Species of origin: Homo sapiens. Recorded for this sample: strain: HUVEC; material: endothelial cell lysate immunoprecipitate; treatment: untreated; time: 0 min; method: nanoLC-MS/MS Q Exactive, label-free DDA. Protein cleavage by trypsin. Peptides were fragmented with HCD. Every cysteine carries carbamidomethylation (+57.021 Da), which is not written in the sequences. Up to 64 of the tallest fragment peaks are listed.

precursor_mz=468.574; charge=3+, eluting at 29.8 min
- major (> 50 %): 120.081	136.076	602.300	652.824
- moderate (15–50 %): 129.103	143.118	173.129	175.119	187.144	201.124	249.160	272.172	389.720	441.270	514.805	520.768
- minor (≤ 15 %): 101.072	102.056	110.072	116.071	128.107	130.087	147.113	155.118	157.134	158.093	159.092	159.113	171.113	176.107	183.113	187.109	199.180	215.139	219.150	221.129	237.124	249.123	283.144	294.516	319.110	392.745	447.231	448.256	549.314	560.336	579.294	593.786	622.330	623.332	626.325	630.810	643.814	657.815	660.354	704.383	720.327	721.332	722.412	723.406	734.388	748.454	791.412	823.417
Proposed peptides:
#1 VTYFDRNYGLR, 0.99
Modified residues: none
Formula: C64H94N18O18
Calculated monoisotopic mass: 1402.6993 Da
Bonds covered: 7 of 10
Protein: Dedicator of cytokinesis protein 6 (DOCK6, Q96HP0)
Position in protein: 1838-1848
Measured neutral mass: 1402.700 Da
Labelled peaks: F immonium 120.08; Y immonium 136.08; GL-CO internal 143.12; y1-NH3 158.09; GL internal 171.11; a2 173.13; y1 175.12; b2-H2O 183.11; b2 201.12; y6++ 389.72; y7++ 447.23; y8++ 520.77; y9-NH3++ 593.79; y9++ 602.30; y5 622.33; y10-H2O++ 643.81; y10++ 652.82